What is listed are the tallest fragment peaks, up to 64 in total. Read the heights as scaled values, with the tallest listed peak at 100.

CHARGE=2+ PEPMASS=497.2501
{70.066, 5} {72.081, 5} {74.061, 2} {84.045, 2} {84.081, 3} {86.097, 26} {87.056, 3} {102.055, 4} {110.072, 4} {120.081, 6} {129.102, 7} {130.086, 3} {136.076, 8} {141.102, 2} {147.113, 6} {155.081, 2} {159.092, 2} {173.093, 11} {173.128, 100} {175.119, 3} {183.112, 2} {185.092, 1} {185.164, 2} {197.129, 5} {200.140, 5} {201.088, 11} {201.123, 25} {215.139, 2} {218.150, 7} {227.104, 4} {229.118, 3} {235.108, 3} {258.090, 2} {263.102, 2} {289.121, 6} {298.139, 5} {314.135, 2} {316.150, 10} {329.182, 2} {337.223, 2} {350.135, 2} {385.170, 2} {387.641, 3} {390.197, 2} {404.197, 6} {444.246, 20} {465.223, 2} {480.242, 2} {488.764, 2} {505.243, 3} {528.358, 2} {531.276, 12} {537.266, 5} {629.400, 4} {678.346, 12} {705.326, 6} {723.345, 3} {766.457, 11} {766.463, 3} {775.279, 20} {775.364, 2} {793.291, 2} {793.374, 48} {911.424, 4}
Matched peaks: y1 (147.113), y2 (218.150), y4 (444.246), y5 (531.276), y6 (678.346), y7 (793.374), b2 (201.123), b3 (316.150), y1-H2O (129.102), y1-NH3 (130.086), y2-H2O (200.140), y3-H2O (329.182), y7-H2O (775.364), b2-H2O (183.112), b3-H2O (298.139), a2 (173.128), EA-CO internal (173.093), SP internal (185.092), EA internal (201.088), PE internal (227.104), LD internal (229.118), FS internal (235.108), DF internal (263.102), SPE internal (314.135), DFS internal (350.135), SPEA internal (385.170), imm P (70.066), imm E-H2O (84.045), imm K-NH3 (84.081), imm L/I (86.097), imm E (102.055), imm F (120.081)
Plausible peptides:
- SLDFSPEAK (99%)
Mods: none; Elemental formula: C44H68N10O16; Precursor mass error: +4.2 ppm; Bonds covered: 6 of 8; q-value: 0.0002; Precursor neutral mass: 992.486 Da; Stretches of unproven order: S1-L2, P6-E7

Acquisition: Sample organism: Arabidopsis thaliana. Conditions of this sample: strain: Col-0; material: root; treatment: biotin 150 µM, 1 h; extract: streptavidin pull-down of biotinylated proteins. Proteolysis was carried out with trypsin. The experiment used Q Exactive HF as its mass spectrometer. Fragment peaks have been charge-reduced to 1+ wherever their charge could be determined.